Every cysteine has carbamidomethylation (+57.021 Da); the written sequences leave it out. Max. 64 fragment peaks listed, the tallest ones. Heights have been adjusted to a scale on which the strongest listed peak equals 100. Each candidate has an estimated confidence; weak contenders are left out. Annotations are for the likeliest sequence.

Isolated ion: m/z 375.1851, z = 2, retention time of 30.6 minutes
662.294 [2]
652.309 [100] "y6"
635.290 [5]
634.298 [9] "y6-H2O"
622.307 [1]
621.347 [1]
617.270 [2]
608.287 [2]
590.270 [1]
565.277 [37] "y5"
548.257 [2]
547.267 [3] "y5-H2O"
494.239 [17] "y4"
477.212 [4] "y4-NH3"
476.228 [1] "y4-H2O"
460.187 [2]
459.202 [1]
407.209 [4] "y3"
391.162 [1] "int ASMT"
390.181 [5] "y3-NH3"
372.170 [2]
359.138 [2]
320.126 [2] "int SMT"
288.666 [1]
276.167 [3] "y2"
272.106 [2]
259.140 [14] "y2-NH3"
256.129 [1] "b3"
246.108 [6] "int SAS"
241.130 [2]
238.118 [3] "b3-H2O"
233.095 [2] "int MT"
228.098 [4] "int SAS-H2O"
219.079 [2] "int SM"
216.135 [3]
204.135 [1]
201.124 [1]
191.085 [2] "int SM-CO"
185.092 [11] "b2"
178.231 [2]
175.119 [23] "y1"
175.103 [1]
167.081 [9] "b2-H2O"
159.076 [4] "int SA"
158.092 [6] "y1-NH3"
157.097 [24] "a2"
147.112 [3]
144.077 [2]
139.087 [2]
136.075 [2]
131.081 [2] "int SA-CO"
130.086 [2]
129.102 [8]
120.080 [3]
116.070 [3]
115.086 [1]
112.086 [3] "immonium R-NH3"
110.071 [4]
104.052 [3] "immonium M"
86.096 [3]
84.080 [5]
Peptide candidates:
#1 PSASMTR, firm, 99%
Modifications: none
Formula: C29H52N10O11S
Calculated monoisotopic mass: 748.3538 Da
Share of listed intensity explained: 81%
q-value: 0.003
Cleavage: one end was not made by the enzyme
Stretches of unproven order: none

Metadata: The biological material was derived from Mus musculus. Conditions of this sample: strain: C57; material: sensorimotor cortex homogenate; treatment: monomeric alpha-synuclein (control); time: 3 months post-injection; extract: phosphopeptide enrichment (PolyMAC). Digestion enzyme: trypsin. Measured on Orbitrap Fusion Lumos (HCD).